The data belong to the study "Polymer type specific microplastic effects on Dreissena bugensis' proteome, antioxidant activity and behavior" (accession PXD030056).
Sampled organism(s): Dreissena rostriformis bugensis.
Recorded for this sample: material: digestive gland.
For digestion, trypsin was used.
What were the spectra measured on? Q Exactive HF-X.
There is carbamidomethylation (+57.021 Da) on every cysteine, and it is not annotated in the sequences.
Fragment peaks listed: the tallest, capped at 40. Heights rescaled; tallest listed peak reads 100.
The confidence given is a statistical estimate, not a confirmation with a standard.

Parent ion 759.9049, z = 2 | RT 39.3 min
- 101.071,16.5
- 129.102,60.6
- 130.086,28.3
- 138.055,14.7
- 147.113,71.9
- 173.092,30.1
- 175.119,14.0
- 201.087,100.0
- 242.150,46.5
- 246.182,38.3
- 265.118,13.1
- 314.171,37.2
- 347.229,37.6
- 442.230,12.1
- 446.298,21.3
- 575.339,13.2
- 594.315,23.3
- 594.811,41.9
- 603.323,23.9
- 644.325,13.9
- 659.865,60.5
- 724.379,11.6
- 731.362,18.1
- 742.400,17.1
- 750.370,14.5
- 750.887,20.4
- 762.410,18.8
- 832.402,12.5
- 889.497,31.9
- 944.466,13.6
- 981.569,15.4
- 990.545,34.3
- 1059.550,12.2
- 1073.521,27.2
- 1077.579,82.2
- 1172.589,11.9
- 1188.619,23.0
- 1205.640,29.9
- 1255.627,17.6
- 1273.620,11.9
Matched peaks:
ion	m/z
imm(Q)	101.071
y1-H2O	129.102
y1-NH3	130.086
y1	147.113
a2	173.092
b2	201.087
IQ internal	242.150
y2	246.182
b3	314.171
y3	347.229
b4	442.230
y4	446.298
y5	575.339
y11-H2O++	594.315
y11-NH3++	594.811
y11++	603.323
y12++	659.865
y13++	724.379
y8	889.497
b9	944.466
y9	990.545
b10	1073.521
y10	1077.579
b11	1172.589
y11-NH3	1188.619
y11	1205.640
b12-H2O	1255.627
b12	1273.620
Best candidate: AEIQSTKGEEVTVK
Match confidence: 99%
Mods: none; Elemental formula: C64H111N17O25; Calculated monoisotopic mass: 1517.7937 Da; Precursor mass error: +1.0 ppm; Bond coverage: 11 of 13; From protein: Myosin heavy chain (DPMN_036159, A0A9D4MD52); Measured neutral mass: 1517.795 Da